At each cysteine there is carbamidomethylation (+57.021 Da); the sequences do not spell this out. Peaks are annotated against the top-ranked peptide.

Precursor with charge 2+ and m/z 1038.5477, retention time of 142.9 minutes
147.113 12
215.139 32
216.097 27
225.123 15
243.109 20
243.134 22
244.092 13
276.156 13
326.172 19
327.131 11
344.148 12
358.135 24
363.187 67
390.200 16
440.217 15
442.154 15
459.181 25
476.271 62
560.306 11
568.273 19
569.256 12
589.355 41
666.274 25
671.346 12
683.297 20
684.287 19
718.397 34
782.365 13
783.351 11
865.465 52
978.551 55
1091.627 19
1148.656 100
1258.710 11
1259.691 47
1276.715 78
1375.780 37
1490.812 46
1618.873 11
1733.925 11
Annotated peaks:
147.113: y1 +K
276.156: y2 +E
363.187: y3 +S
476.271: y4 +L
589.355: y5 +I
718.397: y6 +E
865.465: y7 +F
978.551: y8 +L
1091.627: y9 +L
1148.656: y10 +G
1276.715: y11 +Q
1375.780: y12 +V
1490.812: y13 +D
1618.873: y14 +Q
243.134: b2 +EL
1258.710: y11-18
1259.691: y11-17
225.123: b2-18
326.172: b3-18
440.217: b4-18
568.273: b5-18
569.256: b5-17
683.297: b6-18
684.287: b6-17
782.365: b7-18
783.351: b7-17
215.139: a2
216.097: internal TN
243.109: internal NQ
244.092: internal QD
358.135: internal NQD
390.200: internal LFE
459.181: internal TNQD
Proposed peptides:
1. ELTNQDVQGLLFEILSEK [0.99]
PTMs: none
Precursor error: +1.1 ppm
Bonds covered: 15 of 17
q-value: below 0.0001
Precursor neutral mass: 2075.081 Da
Residues whose order the peaks leave open: E1-L2, T3-N4

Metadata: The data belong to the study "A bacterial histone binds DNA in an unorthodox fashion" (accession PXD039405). Sample details: organism: Bdellovibrio bacteriovorus; material: cells; extract: whole cell extract; method: Q Exactive, HCD, 120 min gradient. The digesting enzyme was trypsin. The experiment used HCD for fragmentation.